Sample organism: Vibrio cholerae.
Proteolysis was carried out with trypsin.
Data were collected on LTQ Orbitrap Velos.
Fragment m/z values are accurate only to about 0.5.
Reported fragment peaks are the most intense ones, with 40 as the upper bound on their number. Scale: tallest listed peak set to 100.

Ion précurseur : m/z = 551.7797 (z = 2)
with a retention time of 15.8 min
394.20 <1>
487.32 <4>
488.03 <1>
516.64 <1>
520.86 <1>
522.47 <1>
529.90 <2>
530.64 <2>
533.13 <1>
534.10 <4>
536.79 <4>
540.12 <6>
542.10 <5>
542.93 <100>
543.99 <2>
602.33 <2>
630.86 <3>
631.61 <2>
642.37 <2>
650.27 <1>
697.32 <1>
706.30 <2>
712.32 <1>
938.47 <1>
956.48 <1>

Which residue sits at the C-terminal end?
Lysine (K).

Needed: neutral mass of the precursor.
1101.545 Da, calculated as (m/z − 1.00728) × 2.

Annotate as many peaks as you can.
542.93: precursor-H2O^2

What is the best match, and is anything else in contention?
{"EGEHYQVLK": "almost certain, 98%"}

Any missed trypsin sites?
No missed cleavages.